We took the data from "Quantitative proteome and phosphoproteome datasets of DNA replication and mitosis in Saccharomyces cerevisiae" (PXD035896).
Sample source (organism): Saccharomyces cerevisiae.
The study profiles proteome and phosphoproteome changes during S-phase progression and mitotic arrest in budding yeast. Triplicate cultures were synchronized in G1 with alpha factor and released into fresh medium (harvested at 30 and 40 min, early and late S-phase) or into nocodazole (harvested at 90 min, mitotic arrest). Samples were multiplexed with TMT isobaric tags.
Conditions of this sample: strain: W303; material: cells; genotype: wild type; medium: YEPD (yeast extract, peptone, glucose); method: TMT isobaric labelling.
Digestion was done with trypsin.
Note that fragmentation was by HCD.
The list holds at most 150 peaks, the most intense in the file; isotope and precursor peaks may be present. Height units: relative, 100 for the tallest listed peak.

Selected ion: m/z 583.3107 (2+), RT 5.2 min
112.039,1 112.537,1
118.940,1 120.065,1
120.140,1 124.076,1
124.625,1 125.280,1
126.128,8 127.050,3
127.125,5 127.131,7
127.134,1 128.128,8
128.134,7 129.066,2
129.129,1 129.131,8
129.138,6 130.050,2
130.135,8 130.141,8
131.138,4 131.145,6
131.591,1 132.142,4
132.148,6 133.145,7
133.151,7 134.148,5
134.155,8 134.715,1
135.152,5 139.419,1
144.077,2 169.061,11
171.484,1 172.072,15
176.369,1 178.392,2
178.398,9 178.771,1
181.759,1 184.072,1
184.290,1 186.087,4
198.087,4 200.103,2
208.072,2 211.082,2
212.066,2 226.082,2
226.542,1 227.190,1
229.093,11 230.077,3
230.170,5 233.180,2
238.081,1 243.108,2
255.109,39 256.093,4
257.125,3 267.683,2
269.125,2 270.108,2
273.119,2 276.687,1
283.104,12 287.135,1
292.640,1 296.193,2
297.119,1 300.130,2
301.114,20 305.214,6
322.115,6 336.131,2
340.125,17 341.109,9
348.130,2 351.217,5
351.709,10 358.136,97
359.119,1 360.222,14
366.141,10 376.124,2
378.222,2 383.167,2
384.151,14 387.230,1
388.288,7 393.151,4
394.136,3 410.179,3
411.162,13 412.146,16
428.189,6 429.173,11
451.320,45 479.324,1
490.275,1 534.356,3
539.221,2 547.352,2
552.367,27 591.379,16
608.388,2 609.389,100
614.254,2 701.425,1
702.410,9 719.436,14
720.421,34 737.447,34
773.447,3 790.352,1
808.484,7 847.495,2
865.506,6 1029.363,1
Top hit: (+42.01)-SGNGAQGTK(+304.21) (prob. 0.99)
PTMs: acetylation on the N-terminus and a TMTpro tag on K9
Chemical formula: C41[13C]7H81N13[15N]2O18
Precursor error: +0.8 ppm
Bonds covered: 7 of 8
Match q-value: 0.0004
Measured neutral mass: 1164.607 Da
Fragment annotation:
ion	m/z
y(1) +K(+304.21)	451.320
y(2) +T	552.367
y(3) +G	609.389
y(4) +Q	737.447
y(5) +A	808.484
y(6) +G	865.506
y(7)(2+) +N	490.275
b(3) +(+42.01)-SGN	301.114
b(4) +G	358.136
b(5) +A	429.173
b(7) +QG	614.254
y(2)-18	534.356
y(3)-18	591.379
y(4)-18	719.436
y(4)-17	720.421
y(4)-18(2+)	360.222
y(6)-18	847.495
b(2)-18	169.061
b(3)-18	283.104
b(4)-18	340.125
b(4)-17	341.109
b(5)-18	411.162
b(5)-17	412.146
b(6)-18	539.221
a(3)	273.119
internal GA	129.066
internal GN-28	144.077
internal GN	172.072
internal QG	186.087
internal AQ	200.103
internal GNG	229.093
internal NGA	243.108
internal GAQ	257.125
internal QGT-18	269.125
internal QGT	287.135
internal GNGA	300.130
whole tag	305.214
reporter	126.128
reporter	127.125
reporter	127.131
reporter	127.134
reporter	128.128
reporter	128.134
reporter	129.129
reporter	129.131
reporter	129.138
reporter	130.135
reporter	130.141
reporter	131.138
reporter	131.145
reporter	132.142
reporter	132.148
reporter	133.145
reporter	133.151
reporter	134.148
reporter	134.155
reporter	135.152